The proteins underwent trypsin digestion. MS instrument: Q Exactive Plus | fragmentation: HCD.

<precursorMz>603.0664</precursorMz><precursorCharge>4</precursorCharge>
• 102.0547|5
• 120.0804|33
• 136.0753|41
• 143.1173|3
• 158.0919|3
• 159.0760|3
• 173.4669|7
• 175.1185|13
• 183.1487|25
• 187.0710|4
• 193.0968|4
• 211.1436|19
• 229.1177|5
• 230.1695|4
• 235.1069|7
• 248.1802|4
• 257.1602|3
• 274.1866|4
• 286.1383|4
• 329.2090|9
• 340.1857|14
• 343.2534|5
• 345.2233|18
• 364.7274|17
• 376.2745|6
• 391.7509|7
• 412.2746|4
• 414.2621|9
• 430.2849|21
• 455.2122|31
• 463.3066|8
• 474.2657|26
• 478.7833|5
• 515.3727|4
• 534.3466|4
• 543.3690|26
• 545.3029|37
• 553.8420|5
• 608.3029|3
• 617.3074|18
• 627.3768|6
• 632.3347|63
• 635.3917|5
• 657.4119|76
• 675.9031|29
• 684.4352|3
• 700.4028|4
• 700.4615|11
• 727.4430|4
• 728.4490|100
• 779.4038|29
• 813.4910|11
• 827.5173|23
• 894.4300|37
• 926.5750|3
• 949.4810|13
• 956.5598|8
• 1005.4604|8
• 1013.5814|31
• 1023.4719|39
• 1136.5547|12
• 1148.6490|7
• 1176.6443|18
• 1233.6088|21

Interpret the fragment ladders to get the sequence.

For the precursor at m/z 603.0664 in charge state 4+, the neutral mass is 2408.236 Da.

The y-ion series, read from the C-terminus, with a start of 19.018 (water plus a proton):
y1 175.1185: +156.1007 = R
y2 274.1866: +99.0681 = V
y3 345.2233: +71.0367 = A
y4 474.2657: +129.0424 = E
y5 545.3029: +71.0372 = A
y6 632.3347: +87.0318 = S
y7 779.4038: +147.0691 = F
y8 894.4300: +115.0262 = D
y9 1023.4719: +129.0419 = E
y10 1136.5547: +113.0828 = L/I
y11 1233.6088: +97.0541 = P
Spacing between the final y ion and MH+: 1175.63 = an unread stretch

The b ladder begins at 1.007 (a proton) and is read from the N-terminus:
b1 343.2534: +342.2461 = L/I with the terminal +229.16
b2 430.2849: +87.0315 = S
b3 543.3690: +113.0841 = L/I
b4 657.4119: +114.0429 = N
b5 728.4490: +71.0371 = A
b6 827.5173: +99.0683 = V
b7 956.5598: +129.0425 = E
b8 1013.5814: +57.0216 = G
b9 1176.6443: +163.0629 = Y

Sequence matched: [+229.1629]-LSINAVEGYPLEDFSAEAVR (theoretical mass 2408.243 Da). Note that the steps do not separate L from I.

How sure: near certain
Peak labels: 175.1185: y1; 274.1866: y2; 345.2233: y3; 474.2657: y4; 545.3029: y5; 632.3347: y6; 779.4038: y7; 894.4300: y8; 1023.4719: y9; 1136.5547: y10; 1233.6088: y11; 617.3074: y11(2+); 343.2534: b1; 430.2849: b2; 543.3690: b3; 657.4119: b4; 728.4490: b5; 827.5173: b6; 956.5598: b7; 1013.5814: b8; 1176.6443: b9; 158.0919: y1-NH3; 257.1602: y2-NH3; 1005.4604: y9-H2O; 608.3029: y11-H2O(2+); 412.2746: b2-H2O; 515.3727: a3; 1148.6490: a9; 159.0760: internal SA; 183.1487: internal PL-CO; 187.0710: internal EG; 211.1436: internal PL; 229.1177: internal VE; 235.1069: internal FS; 286.1383: internal VEG; 340.1857: internal PLE; 455.2122: internal PLED; 102.0547: immonium E; 120.0804: immonium F; 136.0753: immonium Y; 230.1695: intact tag